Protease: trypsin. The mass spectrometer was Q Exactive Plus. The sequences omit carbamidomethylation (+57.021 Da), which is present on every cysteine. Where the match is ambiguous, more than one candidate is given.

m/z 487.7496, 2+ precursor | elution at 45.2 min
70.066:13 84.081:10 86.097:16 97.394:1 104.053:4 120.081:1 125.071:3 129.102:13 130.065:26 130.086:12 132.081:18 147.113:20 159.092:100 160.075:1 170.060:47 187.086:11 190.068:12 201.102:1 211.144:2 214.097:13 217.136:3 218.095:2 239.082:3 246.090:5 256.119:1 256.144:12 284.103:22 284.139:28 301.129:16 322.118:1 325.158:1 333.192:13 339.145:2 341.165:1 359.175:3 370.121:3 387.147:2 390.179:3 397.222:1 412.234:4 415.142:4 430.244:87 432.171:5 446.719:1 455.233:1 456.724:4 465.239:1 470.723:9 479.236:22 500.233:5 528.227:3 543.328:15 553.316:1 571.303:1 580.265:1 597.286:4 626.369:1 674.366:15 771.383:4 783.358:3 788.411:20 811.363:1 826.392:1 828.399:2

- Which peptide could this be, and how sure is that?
  WNMLPWK (0.99)

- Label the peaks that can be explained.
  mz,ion
70.066,immonium P
84.081,immonium K-NH3
86.097,immonium L/I
104.053,immonium M
129.102,y1-H2O
130.086,y1-NH3
147.113,y1
159.092,immonium W
211.144,int. LP
218.095,int. NM-CO
246.090,int. NM
256.144,int. PW-CO
284.103,b2-NH3
284.139,int. PW
301.129,b2
333.192,y2
359.175,int. NML
397.222,int. LPW
412.234,y3-H2O
415.142,b3-NH3
430.244,y3
432.171,b3
479.236,precursor-NH3++
528.227,b4-NH3
543.328,y4
674.366,y5
771.383,y6-NH3
788.411,y6
811.363,b6-NH3

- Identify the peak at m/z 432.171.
  The annotation at m/z 432.171 is b3, which stands for the first 3 residues (WNM), charge 1+.

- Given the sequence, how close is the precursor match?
  Against the calculated m/z of 487.7495, the error is +0.3 ppm.

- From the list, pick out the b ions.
  b2 and b3.

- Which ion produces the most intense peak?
  The ion immonium W accounts for m/z 159.092: the immonium ion of tryptophan.